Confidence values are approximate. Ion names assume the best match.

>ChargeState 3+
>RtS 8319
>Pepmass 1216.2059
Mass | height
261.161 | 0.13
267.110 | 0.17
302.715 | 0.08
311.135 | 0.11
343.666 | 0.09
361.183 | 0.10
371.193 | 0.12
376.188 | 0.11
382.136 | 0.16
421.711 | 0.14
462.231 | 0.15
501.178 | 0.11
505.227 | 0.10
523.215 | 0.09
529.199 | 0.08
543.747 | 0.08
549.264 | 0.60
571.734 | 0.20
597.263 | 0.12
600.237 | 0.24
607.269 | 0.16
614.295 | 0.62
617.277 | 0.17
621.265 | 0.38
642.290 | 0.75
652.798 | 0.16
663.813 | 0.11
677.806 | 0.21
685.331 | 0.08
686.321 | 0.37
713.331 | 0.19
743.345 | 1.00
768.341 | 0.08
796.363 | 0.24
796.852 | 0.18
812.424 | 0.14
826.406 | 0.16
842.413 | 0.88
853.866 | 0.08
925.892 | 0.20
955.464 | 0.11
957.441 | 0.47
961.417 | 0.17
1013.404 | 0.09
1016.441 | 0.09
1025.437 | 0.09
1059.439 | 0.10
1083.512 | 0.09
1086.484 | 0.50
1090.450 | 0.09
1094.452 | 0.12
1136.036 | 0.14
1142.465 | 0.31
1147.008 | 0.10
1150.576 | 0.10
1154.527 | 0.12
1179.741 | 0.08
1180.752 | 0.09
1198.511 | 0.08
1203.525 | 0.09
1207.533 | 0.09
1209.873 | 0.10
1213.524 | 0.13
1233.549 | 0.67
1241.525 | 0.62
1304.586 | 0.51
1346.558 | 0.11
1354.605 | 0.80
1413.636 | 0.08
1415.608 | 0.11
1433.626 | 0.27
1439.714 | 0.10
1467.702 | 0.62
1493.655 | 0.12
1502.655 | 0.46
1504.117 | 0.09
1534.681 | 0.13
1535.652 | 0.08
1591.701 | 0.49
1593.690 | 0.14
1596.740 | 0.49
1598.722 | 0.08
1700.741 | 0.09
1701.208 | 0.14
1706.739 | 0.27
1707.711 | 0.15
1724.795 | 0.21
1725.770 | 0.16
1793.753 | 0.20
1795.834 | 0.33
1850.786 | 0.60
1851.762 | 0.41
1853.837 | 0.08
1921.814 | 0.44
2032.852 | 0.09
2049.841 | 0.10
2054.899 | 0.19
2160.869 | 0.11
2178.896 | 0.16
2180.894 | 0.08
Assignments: 743.35 is y7; 842.41 is y8; 1354.61 is b12; 642.29 is b5; 1233.55 is y11; 614.30 is a5; 1467.70 is b13; 1241.53 is b11; 1850.79 is y18; 549.26 is y5; 1304.59 is y12; 1086.48 is y10; 1596.74 is b14; 1591.70 is y15; 957.44 is y9; 1502.66 is y29++; 1921.81 is y19; 621.27 is b11++; 686.32 is y6; 1795.83 is b16; 1142.47 is b10; 1706.74 is y16; 1433.63 is y13; 796.36 is b7; 677.81 is b12++; 1724.80 is b15; 1793.75 is y17; 925.89 is y18++; 571.73 is b10++; 2054.90 is b19; 961.42 is y19++; 267.11 is internal-EH; 617.28 is y11++; 652.80 is y12++; 382.14 is internal-DEH; 2178.90 is y21; 462.23 is y4; 421.71 is y8++; 1213.52 is a11; 1534.68 is y14; 261.16 is b2; 371.19 is internal-LEQ; 1493.66 is y29-H2O++; 376.19 is b3; 501.18 is internal-PGGC[+57.0215]E; 1415.61 is y13-H2O; 1209.87 is precursor-H2O+++; 361.18 is y3; 505.23 is b4; 2032.85 is y20-NH3; 1025.44 is y20++; 343.67 is y6++; 1700.74 is b32++; 1016.44 is y20-H2O++; 1013.40 is b9; 1198.51 is b23-NH3++; 853.87 is y16++; 543.75 is y10++
Best match: FLDEHPGGC[+57.0215]EVLLEQAGSDGTEAFEDVGHSTDAR as its M+1 isotope (90%)
Chemical formula: C153H229N43O59S
Matched intensity: 77%
Bonds covered: 29 of 33
From protein: Cytochrome b5 (cytb-5.1, Q93315)

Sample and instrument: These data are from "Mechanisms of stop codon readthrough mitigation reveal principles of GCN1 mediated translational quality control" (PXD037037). Species in the dataset: Caenorhabditis elegans and Homo sapiens. The digest was prepared with trypsin. Precursors were fragmented using HCD; instrument: Q Exactive HF.